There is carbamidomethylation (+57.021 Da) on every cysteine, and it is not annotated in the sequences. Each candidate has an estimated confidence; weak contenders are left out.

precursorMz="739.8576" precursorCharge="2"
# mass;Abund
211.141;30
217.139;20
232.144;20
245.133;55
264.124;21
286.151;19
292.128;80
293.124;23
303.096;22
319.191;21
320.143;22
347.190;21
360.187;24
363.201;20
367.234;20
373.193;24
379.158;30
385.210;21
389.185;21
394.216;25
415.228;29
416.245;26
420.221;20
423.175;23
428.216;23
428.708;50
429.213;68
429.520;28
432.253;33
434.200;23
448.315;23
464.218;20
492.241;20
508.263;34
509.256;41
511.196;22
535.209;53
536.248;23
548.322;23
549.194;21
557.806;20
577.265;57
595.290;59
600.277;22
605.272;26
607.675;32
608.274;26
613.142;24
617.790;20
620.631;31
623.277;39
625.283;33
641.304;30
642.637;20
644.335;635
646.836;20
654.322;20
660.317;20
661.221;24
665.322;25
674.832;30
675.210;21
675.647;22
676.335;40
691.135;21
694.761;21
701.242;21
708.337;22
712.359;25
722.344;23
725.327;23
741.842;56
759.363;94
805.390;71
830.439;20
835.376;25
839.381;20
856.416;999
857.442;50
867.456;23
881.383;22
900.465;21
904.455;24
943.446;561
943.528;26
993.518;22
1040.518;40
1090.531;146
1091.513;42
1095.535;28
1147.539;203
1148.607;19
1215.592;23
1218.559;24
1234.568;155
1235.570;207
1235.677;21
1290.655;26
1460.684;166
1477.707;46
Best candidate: MLSGFSPDPDSLGR
Confidence: highly likely, 90%
Mods: none | Chemical formula: C63H99N17O22S | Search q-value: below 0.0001 | Precursor neutral mass: 1477.701 Da | Order not fixed by the main ion series: M1-L2, P9-D10, S11-L12, G13-R14
Assignments:
m/z 217.139: a(2)
m/z 232.144: y(2)
m/z 245.133: b(2)
m/z 292.128: internal SGF
m/z 379.158: internal SGFS
m/z 389.185: b(4)
m/z 415.228: y(4)-NH3
m/z 428.708: y(8)^2
m/z 432.253: y(4)
m/z 536.248: b(5)
m/z 595.290: a(6)
m/z 605.272: b(6)-H2O
m/z 617.790: y(12)^2
m/z 623.277: b(6)
m/z 625.283: internal PDPDSL
m/z 644.335: y(6)
m/z 665.322: y(13)-H2O^2
m/z 759.363: y(7)
m/z 835.376: b(8)
m/z 839.381: y(8)-NH3
m/z 856.416: y(8)
m/z 943.446: y(9)
m/z 1090.531: y(10)
m/z 1147.539: y(11)
m/z 1234.568: y(12)
m/z 1235.570: y(12) isotope

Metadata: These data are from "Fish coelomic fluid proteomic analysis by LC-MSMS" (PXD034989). Cleaved with trypsin. Which instrument? timsTOF Pro.